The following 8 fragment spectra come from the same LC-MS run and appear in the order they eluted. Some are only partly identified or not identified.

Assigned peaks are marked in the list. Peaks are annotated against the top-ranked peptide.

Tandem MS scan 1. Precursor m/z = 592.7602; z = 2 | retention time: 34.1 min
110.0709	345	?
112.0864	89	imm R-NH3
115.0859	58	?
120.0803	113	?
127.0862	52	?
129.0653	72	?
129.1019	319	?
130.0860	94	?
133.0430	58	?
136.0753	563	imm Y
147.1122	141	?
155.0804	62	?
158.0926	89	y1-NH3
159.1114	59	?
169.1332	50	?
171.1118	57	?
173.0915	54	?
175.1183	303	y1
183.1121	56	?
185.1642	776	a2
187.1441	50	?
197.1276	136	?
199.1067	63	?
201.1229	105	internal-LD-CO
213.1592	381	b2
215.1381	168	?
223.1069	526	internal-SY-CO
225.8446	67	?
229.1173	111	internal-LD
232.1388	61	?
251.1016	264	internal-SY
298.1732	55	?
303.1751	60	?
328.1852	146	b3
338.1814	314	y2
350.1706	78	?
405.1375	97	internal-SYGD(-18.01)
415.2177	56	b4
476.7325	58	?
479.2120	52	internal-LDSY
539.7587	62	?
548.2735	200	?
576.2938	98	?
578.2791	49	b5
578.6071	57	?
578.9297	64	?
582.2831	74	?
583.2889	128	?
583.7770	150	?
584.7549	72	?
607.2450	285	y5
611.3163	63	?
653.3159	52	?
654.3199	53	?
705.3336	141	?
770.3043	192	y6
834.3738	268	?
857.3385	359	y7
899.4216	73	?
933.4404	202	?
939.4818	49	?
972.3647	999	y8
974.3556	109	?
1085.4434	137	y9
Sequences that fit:
- VLDSYGD(-18.01)DYR	45%
- VLDSYGDD(-18.01)YR	45%
Species: Homo sapiens | Measured neutral mass: 1183.506 Da

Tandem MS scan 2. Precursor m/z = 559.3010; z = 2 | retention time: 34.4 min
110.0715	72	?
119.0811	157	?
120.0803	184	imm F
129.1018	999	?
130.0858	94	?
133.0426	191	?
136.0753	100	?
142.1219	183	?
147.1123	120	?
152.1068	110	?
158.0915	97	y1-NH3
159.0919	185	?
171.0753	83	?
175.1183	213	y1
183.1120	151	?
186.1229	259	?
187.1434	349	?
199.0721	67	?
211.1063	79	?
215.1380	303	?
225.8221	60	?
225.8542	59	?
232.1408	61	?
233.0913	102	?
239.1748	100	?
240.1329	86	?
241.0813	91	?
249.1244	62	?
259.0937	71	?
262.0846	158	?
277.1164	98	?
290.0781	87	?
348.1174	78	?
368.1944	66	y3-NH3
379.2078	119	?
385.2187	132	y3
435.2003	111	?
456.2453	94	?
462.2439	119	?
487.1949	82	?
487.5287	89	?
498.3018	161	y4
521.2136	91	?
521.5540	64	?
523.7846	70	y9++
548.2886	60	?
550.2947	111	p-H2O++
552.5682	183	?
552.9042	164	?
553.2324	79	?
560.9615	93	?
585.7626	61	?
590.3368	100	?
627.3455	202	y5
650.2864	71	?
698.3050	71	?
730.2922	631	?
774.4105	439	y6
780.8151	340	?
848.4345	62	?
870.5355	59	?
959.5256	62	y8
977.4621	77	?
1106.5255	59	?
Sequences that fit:
- ASGKFELLD(-18.01)R	90%
Precursor mass error: -4.7 ppm | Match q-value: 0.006 | Measured neutral mass: 1116.587 Da

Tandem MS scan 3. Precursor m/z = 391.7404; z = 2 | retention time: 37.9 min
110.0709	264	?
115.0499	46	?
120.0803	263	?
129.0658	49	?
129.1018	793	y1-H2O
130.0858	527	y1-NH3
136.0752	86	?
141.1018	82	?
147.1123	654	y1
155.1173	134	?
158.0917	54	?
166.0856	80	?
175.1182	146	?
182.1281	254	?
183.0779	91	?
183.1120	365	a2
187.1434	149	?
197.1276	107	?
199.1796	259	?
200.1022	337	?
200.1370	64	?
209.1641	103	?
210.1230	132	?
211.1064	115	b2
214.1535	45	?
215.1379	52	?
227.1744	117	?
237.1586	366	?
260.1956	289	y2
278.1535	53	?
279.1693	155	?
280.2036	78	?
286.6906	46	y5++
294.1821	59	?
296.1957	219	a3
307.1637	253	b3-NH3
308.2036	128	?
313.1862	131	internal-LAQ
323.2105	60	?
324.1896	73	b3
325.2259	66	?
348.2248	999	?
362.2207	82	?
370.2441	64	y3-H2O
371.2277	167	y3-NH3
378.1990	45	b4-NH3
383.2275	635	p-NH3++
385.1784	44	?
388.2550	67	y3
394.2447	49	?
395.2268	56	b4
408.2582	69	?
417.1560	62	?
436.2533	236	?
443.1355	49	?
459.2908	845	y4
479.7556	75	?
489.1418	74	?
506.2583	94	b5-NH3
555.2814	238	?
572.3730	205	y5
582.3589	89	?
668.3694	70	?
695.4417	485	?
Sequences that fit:
- N(-17.03)LLAQIK	75%
Measured neutral mass: 781.466 Da

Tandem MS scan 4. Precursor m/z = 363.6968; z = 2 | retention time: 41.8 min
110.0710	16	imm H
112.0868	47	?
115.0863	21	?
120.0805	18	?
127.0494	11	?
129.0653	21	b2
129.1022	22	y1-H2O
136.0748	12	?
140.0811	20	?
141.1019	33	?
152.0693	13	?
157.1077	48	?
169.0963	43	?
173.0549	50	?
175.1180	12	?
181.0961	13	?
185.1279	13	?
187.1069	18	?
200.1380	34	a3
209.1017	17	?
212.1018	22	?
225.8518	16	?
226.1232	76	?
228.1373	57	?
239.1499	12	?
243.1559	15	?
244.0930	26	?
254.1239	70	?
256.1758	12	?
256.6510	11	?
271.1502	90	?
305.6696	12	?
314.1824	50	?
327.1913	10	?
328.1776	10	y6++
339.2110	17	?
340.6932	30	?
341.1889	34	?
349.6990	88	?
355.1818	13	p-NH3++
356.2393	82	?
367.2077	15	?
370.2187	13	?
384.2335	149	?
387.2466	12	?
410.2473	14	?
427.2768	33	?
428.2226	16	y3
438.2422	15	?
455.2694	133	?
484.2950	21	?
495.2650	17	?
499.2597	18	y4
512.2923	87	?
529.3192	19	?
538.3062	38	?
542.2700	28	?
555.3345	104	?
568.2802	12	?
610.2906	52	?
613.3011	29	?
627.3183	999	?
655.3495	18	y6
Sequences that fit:
- AGVAH(+57.02)SK	35%
- AGVAHSK(+57.02)	5%
Measured neutral mass: 725.379 Da

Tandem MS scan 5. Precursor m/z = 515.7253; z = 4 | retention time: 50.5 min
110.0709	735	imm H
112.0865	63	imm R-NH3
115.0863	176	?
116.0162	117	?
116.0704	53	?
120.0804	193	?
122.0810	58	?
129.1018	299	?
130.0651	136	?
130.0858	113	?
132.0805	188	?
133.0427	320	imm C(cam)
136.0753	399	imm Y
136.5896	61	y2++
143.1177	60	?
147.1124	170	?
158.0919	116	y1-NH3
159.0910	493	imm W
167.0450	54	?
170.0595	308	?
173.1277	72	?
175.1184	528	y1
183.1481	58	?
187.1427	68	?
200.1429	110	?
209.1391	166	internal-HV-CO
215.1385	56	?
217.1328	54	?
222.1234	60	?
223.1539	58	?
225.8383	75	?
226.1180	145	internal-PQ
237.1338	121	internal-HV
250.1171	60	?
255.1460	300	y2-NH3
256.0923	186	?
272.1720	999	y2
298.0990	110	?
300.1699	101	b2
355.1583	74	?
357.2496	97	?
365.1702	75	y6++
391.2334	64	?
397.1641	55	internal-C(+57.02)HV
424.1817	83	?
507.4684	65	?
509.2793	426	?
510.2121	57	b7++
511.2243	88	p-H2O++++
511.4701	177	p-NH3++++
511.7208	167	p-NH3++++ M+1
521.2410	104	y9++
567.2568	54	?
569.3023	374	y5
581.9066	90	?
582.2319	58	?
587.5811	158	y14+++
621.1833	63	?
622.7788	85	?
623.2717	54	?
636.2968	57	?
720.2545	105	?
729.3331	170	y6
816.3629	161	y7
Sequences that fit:
- WLC(+57.02)YC(+57.02)HVPQSC(+57.02)D(-18.01)SLPR	50%
- WLC(+57.02)YC(+57.02)HVPQSC(+57.02)DS(-18.01)LPR	40%
Species: Homo sapiens | Measured neutral mass: 2058.872 Da

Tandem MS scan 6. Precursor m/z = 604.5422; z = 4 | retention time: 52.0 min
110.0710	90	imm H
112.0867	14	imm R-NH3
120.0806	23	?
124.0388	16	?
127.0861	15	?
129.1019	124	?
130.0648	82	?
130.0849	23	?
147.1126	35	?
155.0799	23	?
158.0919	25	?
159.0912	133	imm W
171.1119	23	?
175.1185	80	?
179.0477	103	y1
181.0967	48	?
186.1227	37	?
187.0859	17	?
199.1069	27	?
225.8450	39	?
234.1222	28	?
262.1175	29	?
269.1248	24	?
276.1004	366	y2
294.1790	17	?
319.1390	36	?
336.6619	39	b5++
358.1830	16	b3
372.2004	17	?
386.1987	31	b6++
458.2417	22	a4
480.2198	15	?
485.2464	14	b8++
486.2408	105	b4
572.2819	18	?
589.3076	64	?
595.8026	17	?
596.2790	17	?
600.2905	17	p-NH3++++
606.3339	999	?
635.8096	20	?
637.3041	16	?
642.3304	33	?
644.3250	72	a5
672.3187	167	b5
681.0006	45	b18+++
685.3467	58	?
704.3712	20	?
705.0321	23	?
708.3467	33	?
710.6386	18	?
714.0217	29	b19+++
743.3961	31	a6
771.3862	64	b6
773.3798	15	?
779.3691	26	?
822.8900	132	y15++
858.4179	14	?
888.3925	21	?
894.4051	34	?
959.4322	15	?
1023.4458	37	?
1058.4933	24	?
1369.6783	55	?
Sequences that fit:
- RNSQWVPTLPNSSHHLDAVPC(+57.02)	90%
Precursor mass error: -6.3 ppm | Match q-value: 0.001 | Species: Homo sapiens | Measured neutral mass: 2414.140 Da

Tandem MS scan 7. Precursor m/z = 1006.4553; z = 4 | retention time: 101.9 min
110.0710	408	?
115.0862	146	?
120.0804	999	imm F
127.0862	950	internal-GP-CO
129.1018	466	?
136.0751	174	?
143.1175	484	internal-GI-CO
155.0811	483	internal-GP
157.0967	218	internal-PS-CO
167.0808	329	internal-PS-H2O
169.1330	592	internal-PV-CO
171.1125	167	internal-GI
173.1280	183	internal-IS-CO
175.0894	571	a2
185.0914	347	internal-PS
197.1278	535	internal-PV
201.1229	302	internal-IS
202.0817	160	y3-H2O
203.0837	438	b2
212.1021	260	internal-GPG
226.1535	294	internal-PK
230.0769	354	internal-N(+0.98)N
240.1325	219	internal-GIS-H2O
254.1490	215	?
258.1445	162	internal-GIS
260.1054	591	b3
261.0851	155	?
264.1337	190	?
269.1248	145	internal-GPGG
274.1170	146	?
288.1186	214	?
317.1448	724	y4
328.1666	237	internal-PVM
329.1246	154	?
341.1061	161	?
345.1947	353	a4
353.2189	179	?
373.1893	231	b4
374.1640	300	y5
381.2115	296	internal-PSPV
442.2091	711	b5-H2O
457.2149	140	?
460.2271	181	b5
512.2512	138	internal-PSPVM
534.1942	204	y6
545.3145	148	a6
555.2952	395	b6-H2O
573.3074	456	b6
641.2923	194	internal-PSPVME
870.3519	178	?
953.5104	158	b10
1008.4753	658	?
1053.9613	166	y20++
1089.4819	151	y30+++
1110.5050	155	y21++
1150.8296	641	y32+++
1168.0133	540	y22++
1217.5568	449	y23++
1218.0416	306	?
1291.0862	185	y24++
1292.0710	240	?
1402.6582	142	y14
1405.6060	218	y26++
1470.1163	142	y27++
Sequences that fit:
- AMGISIPSPVMEN(+0.98)NFVDLTEDTEEPKKTDVAEC(+57.02)GPGGS	45%
- AMGISIPSPVMENN(+0.98)FVDLTEDTEEPKKTDVAEC(+57.02)GPGGS	35%
Species: Homo sapiens | Measured neutral mass: 4021.792 Da

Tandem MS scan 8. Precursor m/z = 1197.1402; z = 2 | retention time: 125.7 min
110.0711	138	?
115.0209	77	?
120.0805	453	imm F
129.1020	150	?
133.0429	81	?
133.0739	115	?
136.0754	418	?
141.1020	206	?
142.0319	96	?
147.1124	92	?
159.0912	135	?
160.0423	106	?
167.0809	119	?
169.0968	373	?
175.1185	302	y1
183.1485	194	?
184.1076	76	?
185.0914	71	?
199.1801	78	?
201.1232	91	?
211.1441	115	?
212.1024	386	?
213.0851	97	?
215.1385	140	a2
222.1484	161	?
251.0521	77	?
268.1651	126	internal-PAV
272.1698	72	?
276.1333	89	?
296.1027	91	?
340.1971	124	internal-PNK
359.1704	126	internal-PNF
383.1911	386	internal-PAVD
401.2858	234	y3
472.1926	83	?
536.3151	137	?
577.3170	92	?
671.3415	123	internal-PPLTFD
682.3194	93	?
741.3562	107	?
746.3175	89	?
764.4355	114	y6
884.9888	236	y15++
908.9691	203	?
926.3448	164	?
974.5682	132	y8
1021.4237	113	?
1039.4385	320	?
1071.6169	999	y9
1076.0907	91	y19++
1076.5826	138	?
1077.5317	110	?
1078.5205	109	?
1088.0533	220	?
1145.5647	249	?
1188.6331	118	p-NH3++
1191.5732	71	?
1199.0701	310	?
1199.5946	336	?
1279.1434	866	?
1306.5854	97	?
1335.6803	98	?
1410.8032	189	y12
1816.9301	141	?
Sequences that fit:
- EIPAVDPNFPNKPPLTFDIIR	90%
Precursor mass error: -5.5 ppm | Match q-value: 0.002 | Species: Homo sapiens | Measured neutral mass: 2392.266 Da

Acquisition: The sample was prepared from Homo sapiens. The sample: strain: Expi293F; material: purified recombinant PBAF complex bound to acetylated nucleosome; treatment: DSS cross-linking with ADP-BeF3. The peptides result from digestion with trypsin. Mass spectrometer Q Exactive, fragmentation HCD.